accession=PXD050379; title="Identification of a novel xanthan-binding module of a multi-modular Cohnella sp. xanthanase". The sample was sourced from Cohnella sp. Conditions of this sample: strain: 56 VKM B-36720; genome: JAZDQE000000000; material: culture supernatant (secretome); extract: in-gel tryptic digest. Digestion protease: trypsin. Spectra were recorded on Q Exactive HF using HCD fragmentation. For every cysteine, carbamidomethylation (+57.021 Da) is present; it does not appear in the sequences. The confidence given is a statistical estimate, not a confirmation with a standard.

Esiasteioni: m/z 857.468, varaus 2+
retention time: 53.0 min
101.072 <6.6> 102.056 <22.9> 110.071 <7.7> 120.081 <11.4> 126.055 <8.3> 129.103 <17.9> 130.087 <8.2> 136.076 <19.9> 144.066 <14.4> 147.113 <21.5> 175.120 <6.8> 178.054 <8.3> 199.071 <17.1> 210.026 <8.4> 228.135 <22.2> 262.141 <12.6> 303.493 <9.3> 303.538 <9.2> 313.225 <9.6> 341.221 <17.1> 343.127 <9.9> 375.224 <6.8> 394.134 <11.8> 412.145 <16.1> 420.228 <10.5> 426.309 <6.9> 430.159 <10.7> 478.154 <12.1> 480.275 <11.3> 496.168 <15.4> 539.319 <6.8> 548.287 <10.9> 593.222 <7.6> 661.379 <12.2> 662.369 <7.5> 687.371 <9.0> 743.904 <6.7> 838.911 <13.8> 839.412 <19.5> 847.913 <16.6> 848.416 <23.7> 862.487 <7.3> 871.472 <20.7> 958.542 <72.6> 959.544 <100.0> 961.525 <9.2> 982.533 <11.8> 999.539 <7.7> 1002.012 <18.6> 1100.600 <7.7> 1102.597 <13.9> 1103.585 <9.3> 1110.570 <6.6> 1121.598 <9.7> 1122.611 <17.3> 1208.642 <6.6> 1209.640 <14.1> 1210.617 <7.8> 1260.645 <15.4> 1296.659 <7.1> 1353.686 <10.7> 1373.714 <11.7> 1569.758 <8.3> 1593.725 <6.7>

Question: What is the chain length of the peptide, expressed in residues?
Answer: Number of residues: 16.

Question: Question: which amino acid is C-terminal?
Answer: That is lysine (K).

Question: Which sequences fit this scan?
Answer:
1. GGLILCTKPWAAAIDK (confidence 90%)

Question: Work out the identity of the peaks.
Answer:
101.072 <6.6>[?] 102.056 <22.9>[?] 110.071 <7.7>[?] 120.081 <11.4>[?] 126.055 <8.3>[?] 129.103 <17.9>[y1-H2O+] 130.087 <8.2>[y1-NH3+] 136.076 <19.9>[?] 144.066 <14.4>[?] 147.113 <21.5>[y1+] 175.120 <6.8>[?] 178.054 <8.3>[?] 199.071 <17.1>[?] 210.026 <8.4>[?] 228.135 <22.2>[b3+] 262.141 <12.6>[y2+] 303.493 <9.3>[?] 303.538 <9.2>[?] 313.225 <9.6>[a4+] 341.221 <17.1>[b4+] 343.127 <9.9>[?] 375.224 <6.8>[y3+] 394.134 <11.8>[?] 412.145 <16.1>[?] 420.228 <10.5>[?] 426.309 <6.9>[?] 430.159 <10.7>[?] 478.154 <12.1>[?] 480.275 <11.3>[?] 496.168 <15.4>[?] 539.319 <6.8>[?] 548.287 <10.9>[?] 593.222 <7.6>[?] 661.379 <12.2>[?] 662.369 <7.5>[?] 687.371 <9.0>[y12++] 743.904 <6.7>[y13++] 838.911 <13.8>[?] 839.412 <19.5>[?] 847.913 <16.6>[?] 848.416 <23.7>[?] 862.487 <7.3>[?] 871.472 <20.7>[y8+] 958.542 <72.6>[?] 959.544 <100.0>[?] 961.525 <9.2>[?] 982.533 <11.8>[y9-NH3+] 999.539 <7.7>[?] 1002.012 <18.6>[?] 1100.600 <7.7>[y10+] 1102.597 <13.9>[?] 1103.585 <9.3>[?] 1110.570 <6.6>[?] 1121.598 <9.7>[?] 1122.611 <17.3>[?] 1208.642 <6.6>[?] 1209.640 <14.1>[?] 1210.617 <7.8>[?] 1260.645 <15.4>[y11+] 1296.659 <7.1>[?] 1353.686 <10.7>[?] 1373.714 <11.7>[y12+] 1569.758 <8.3>[?] 1593.725 <6.7>[?]

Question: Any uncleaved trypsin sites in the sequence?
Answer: None were missed.

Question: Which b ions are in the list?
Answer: b3 and b4.

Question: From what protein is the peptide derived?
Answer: Serine hydroxymethyltransferase (glyA, A0ABT6TTN9, Cohnella hashimotonis), residues 234 to 249.